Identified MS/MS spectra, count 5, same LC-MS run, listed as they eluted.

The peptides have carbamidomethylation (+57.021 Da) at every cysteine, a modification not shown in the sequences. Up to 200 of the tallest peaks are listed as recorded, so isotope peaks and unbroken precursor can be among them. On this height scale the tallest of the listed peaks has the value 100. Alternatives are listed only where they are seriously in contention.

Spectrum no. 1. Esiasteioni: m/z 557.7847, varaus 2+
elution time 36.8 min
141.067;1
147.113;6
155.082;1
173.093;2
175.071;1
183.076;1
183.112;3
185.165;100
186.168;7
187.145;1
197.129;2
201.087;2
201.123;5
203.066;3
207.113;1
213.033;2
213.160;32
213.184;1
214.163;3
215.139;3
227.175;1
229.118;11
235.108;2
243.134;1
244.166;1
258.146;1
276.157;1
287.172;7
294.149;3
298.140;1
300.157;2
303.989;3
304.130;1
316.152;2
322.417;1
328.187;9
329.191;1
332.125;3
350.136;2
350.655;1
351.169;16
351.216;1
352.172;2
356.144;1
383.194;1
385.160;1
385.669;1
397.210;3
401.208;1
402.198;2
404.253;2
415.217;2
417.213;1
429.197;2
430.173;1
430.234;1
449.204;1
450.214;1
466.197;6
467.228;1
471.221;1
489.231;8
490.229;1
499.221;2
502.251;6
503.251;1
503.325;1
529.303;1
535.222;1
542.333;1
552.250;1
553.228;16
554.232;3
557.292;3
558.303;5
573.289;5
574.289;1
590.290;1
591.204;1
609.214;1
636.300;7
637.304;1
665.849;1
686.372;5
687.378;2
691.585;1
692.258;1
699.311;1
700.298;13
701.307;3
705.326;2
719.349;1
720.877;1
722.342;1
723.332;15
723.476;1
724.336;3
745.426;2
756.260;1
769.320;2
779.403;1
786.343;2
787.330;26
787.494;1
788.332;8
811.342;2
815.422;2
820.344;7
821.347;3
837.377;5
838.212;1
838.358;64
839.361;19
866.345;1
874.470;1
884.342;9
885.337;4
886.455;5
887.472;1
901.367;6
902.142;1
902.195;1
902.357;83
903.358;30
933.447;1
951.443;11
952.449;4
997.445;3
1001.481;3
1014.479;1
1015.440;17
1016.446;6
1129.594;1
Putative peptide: LDAEIAPEEK
Conf.: fairly high, 90%
Competing matches: -
Fragment assignments:
147.11  y1
276.16  y2
502.25  y4
573.29  y5
686.37  y6
815.42  y7
886.46  y8
1001.48  y9
229.12  b2
300.16  b3
429.20  b4
258.15  y2-H2O
201.12  a2
503.25  y4 iso1
574.29  y5 iso1
687.38  y6 iso1
Likely also present: VLDSFSNGM(ox)K [z=2] - b2 213.16, y2 294.15, b3 328.19, y3 351.17, b4 415.22, y5 552.25, y6 699.31, y7 786.34

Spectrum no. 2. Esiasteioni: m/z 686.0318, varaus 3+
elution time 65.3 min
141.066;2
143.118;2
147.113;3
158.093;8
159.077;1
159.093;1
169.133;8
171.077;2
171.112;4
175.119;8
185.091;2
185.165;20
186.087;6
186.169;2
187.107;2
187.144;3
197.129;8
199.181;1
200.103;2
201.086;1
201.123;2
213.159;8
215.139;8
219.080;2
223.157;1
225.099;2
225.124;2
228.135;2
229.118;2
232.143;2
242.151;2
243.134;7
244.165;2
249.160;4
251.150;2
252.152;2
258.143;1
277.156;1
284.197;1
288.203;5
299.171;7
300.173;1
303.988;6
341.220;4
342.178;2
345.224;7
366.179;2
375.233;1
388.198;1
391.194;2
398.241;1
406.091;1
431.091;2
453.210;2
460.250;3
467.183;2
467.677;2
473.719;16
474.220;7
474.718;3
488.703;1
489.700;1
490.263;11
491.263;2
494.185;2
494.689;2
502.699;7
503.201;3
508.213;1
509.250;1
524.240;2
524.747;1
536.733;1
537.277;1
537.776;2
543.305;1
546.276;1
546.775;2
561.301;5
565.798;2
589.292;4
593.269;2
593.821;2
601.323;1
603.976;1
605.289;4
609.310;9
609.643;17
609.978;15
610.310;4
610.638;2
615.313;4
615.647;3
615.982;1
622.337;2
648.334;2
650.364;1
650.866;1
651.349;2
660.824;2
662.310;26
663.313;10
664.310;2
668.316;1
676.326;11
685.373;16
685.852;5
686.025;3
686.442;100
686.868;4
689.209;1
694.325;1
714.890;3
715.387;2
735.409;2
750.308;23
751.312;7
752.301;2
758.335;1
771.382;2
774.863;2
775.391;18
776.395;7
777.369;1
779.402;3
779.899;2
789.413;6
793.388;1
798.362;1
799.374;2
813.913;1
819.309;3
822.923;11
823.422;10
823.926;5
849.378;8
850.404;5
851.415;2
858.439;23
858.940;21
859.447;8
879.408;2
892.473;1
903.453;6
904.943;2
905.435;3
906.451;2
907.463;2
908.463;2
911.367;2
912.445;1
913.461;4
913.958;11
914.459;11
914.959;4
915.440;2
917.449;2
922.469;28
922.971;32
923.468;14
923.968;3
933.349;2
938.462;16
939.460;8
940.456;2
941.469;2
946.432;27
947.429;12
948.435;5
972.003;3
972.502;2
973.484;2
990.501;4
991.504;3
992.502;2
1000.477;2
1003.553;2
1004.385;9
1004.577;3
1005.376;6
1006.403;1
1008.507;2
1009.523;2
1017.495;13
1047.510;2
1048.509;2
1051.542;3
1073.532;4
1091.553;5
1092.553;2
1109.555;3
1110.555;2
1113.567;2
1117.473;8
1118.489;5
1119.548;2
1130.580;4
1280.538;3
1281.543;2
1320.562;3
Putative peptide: LVQASEELLREHYAELR
Conf.: high, 99%
Competing matches: -
Fragment assignments:
175.12  y1
288.20  y2
651.35  y5
917.45  y7
537.28  y8²⁺
593.82  y9²⁺
650.36  y10²⁺
714.89  y11²⁺
779.40  y12²⁺
822.92  y13²⁺
858.44  y14²⁺
922.47  y15²⁺
615.31  y15³⁺
972.00  y16²⁺
648.33  y16³⁺
213.16  b2
341.22  b3
158.09  y1-NH3
771.38  y6-NH3
813.91  y13-H2O²⁺
913.46  y15-H2O²⁺
913.96  y15-NH3²⁺
185.17  a2
299.17  internal VQA
186.17  a2 iso1
300.17  internal VQA iso1
615.65  y15³⁺ iso1
615.98  y15³⁺ iso2
650.87  y10²⁺ iso1
715.39  y11²⁺ iso1
779.90  y12²⁺ iso1
823.42  y13²⁺ iso1
823.93  y13²⁺ iso2
858.94  y14²⁺ iso1
859.45  y14²⁺ iso2
914.46  y15-NH3²⁺ iso1
914.96  y15-NH3²⁺ iso2
922.97  y15²⁺ iso1
923.47  y15²⁺ iso2
923.97  y15²⁺ iso3
972.50  y16²⁺ iso1

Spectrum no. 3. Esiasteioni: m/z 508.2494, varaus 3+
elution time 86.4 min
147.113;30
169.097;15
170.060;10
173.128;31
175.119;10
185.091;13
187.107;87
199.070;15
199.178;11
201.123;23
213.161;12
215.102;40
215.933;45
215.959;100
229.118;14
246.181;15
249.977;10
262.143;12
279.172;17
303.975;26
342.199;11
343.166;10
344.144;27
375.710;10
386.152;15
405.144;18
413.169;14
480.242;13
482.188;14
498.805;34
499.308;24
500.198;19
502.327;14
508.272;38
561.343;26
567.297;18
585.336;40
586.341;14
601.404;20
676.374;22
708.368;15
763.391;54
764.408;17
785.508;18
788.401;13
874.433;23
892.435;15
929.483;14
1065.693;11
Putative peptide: DVESSIESDMALVK
Conf.: high, 99%
Competing matches: -
Fragment assignments:
147.11  y1
246.18  y2
561.34  y5
676.37  y6
892.44  y8
215.10  b2
344.14  b3
874.43  y8-H2O
413.17  b4-H2O
500.20  b5-H2O
187.11  a2
405.14  internal SDMA

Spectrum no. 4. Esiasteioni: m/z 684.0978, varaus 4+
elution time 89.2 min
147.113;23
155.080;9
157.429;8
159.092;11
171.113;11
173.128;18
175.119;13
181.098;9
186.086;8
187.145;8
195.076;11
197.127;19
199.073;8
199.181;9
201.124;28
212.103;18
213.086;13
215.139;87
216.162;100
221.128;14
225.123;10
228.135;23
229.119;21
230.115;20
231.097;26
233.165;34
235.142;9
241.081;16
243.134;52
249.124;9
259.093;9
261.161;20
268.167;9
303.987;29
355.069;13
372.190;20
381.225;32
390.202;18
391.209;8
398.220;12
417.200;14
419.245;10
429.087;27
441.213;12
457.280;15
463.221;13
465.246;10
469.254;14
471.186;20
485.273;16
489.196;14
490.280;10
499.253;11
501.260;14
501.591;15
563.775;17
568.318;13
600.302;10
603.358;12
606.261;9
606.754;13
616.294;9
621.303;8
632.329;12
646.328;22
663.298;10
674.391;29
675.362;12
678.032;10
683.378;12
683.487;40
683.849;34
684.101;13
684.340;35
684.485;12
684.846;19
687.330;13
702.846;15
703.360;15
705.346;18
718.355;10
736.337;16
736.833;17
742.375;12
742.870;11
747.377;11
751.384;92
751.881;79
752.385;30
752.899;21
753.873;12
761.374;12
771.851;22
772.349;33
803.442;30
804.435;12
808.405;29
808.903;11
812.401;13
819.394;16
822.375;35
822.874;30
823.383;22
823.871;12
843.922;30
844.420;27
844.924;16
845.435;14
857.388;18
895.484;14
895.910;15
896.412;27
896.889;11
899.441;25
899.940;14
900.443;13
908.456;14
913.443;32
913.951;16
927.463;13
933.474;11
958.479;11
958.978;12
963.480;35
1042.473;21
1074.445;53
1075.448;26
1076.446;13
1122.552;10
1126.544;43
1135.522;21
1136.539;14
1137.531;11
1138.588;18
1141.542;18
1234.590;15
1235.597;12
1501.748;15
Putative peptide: EIFISDITQANPGIVTCLENHPHK
Conf.: high, 99%
Competing matches: -
Fragment assignments:
147.11  y1
381.23  y3
632.33  y5
761.37  y6
1135.52  y9
1234.59  y10
702.85  y12²⁺
1501.75  y13
751.38  y13²⁺
501.26  y13³⁺
808.41  y14²⁺
843.92  y15²⁺
958.48  y17²⁺
243.13  b2
390.20  b3
705.35  b6
742.38  y13-H2O²⁺
899.44  y16-NH3²⁺
225.12  b2-H2O
372.19  b3-H2O
485.27  b4-H2O
687.33  b6-H2O
215.14  a2
684.10  precursor⁴⁺
268.17  internal PGI
417.20  internal SDIT
463.22  internal FISD
391.21  b3 iso1
501.59  y13³⁺ iso1
742.87  y13-H2O²⁺ iso1
751.88  y13²⁺ iso1
752.39  y13²⁺ iso2
808.90  y14²⁺ iso1
844.42  y15²⁺ iso1
844.92  y15²⁺ iso2
899.94  y16-NH3²⁺ iso1
900.44  y16-NH3²⁺ iso2
958.98  y17²⁺ iso1
1235.60  y10 iso1

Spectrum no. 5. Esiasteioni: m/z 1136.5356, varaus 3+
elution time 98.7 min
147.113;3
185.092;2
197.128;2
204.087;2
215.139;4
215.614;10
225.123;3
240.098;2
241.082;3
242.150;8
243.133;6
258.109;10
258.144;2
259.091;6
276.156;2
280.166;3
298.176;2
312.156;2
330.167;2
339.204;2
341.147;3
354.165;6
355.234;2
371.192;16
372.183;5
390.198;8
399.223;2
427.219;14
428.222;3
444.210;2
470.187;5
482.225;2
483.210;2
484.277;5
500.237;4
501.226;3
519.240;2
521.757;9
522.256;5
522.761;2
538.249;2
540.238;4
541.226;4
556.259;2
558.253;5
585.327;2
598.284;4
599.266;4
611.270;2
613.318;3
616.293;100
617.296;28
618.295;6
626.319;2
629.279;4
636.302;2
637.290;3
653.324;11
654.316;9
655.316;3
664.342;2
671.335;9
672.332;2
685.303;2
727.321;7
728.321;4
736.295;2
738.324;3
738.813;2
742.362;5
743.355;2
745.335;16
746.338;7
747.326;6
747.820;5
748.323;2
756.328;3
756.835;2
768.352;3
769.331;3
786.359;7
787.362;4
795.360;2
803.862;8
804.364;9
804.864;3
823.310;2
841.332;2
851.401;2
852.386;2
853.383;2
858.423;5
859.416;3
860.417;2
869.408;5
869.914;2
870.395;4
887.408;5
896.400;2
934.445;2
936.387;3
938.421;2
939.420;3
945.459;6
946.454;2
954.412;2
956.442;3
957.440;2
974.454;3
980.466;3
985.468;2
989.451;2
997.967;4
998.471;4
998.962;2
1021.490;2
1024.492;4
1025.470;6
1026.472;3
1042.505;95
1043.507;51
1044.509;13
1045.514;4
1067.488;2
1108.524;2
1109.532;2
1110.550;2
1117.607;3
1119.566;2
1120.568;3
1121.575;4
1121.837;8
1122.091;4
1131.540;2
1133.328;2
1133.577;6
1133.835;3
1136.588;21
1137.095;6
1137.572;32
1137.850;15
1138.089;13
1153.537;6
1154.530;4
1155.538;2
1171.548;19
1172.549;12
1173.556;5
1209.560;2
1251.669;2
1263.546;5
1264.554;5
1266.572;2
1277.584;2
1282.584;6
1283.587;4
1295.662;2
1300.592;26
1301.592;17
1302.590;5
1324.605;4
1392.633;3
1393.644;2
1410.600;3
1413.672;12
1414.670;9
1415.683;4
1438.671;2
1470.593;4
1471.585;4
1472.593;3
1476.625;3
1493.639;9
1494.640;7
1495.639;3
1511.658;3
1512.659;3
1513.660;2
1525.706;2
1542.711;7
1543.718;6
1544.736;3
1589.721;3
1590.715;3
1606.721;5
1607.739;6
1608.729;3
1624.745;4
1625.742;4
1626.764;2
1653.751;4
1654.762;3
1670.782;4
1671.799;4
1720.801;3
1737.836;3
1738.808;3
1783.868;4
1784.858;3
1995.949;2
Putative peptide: ESINNLDTSSSDFTILQEIEEPSLEPENEK
Conf.: high, 98%
Competing matches: -
Fragment assignments:
147.11  y1
276.16  y2
390.20  y3
519.24  y4
616.29  y5
745.34  y6
858.42  y7
945.46  y8
1042.51  y9
521.76  y9²⁺
1171.55  y10
1300.59  y11
1413.67  y12
1542.71  y13
1670.78  y14
1783.87  y15
330.17  b3
444.21  b4
558.25  b5
671.34  b6
786.36  b7
887.41  b8
974.45  b9
1263.55  b12
1410.60  b13
1511.66  b14
1624.75  b15
1737.84  b16
258.14  y2-H2O
372.18  y3-H2O
501.23  y4-H2O
598.28  y5-H2O
599.27  y5-NH3
727.32  y6-H2O
1024.49  y9-H2O
1025.47  y9-NH3
1153.54  y10-H2O
1282.58  y11-H2O
1525.71  y13-NH3
1653.75  y14-NH3
312.16  b3-H2O
540.24  b5-H2O
541.23  b5-NH3
653.32  b6-H2O
654.32  b6-NH3
768.35  b7-H2O
769.33  b7-NH3
869.41  b8-H2O
870.40  b8-NH3
956.44  b9-H2O
1493.64  b14-H2O
1606.72  b15-H2O
1720.80  b16-NH3
859.42  a8
946.45  a9
185.09  internal PS
197.13  internal TI-H2O
215.14  internal TI
225.12  internal EI-H2O
240.10  internal QE-H2O
241.08  internal EE-H2O
242.15  internal LQ
243.13  internal EI
258.11  internal QE
259.09  internal EE
280.17  internal PSL-H2O
298.18  internal PSL
341.15  internal PEN
355.23  internal ILQ
371.19  internal LQE
427.22  internal EPSL
470.19  internal EPEN
484.28  internal ILQE
500.24  internal QEIE
428.22  internal EPSL iso1
522.26  y9²⁺ iso1
522.76  y9²⁺ iso2
617.30  y5 iso1
618.30  y5 iso2
655.32  b6-NH3 iso1
672.33  b6 iso1
728.32  y6-H2O iso1
746.34  y6 iso1
787.36  b7 iso1
860.42  a8 iso1
957.44  b9-H2O iso1
1026.47  y9-NH3 iso1
1043.51  y9 iso1
1044.51  y9 iso2
1045.51  y9 iso3
1154.53  y10-H2O iso1
1155.54  y10-H2O iso2
1172.55  y10 iso1
1173.56  y10 iso2
1264.55  b12 iso1
1283.59  y11-H2O iso1
1301.59  y11 iso1
1302.59  y11 iso2
1414.67  y12 iso1
1415.68  y12 iso2
1494.64  b14-H2O iso1
1495.64  b14-H2O iso2
1512.66  b14 iso1
1513.66  b14 iso2
1543.72  y13 iso1
1625.74  b15 iso1
1654.76  y14-NH3 iso1
1671.80  y14 iso1
1784.86  y15 iso1

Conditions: The sample was obtained from Bos taurus. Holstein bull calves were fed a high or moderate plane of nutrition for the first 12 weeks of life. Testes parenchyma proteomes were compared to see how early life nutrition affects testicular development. Sample details: material: testes parenchyma. Proteolysis: trypsin. Fragmentation was carried out by HCD, with Q Exactive as the instrument.